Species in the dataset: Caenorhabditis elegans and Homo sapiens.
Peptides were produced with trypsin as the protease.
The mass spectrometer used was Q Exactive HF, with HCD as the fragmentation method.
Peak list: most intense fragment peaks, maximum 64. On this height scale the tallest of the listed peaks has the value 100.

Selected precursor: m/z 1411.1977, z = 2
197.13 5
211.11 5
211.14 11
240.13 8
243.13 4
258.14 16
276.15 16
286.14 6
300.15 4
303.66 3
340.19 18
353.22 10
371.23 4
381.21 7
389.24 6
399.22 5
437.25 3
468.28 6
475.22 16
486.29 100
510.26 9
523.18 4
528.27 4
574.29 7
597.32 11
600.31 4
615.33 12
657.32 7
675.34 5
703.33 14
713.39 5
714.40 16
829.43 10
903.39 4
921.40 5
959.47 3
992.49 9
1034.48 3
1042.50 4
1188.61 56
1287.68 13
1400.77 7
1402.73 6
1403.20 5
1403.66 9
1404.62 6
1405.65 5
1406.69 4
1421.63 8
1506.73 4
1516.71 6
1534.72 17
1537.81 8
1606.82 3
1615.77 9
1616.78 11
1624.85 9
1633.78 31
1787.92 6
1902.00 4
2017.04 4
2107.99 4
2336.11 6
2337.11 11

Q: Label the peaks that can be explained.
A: 276.15 (y2 +EK), 389.24 (y3 +L), 486.29 (y4 +P), 615.33 (y5 +E), 714.40 (y6 +V), 829.43 (y7 +D), 992.49 (y8 +Y), 1188.61 (y10 +PV), 1287.68 (y11 +V), 1400.77 (y12 +L), 1537.81 (y13 +H), 1624.85 (y14 +S), 1787.92 (y15 +Y), 286.14 (b3 +EVG), 399.22 (b4 +I), 921.40 (b8), 1034.48 (b9 +L), 1421.63 (b12 +YSH), 1534.72 (b13 +L), 1633.78 (b14 +V), 2107.99 (b18), 2336.11 (b20 +VE), 371.23 (y3-H2O), 468.28 (y4-H2O), 597.32 (y5-H2O), 211.11 (b2-H2O), 381.21 (b4-H2O), 510.26 (b5-H2O), 657.32 (b6-H2O), 903.39 (b8-H2O), 1516.71 (b13-H2O), 1615.77 (b14-H2O), 258.14 (a3), 1506.73 (a13), 197.13 (int VP), 211.14 (int PL), 243.13 (int IE), 300.15 (int GIE), 340.19 (int EPL), 437.25 (int SHLV), 475.22 (int PVYD), 523.18 (int EFMD), 574.29 (int PVYDV), 703.33 (int PVYDVE), 1616.78 (b14-H2O+i), 2337.11 (b20+i)

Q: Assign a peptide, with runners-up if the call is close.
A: EVGIEFMDLYSHLVPVYDVEPLEK (99%)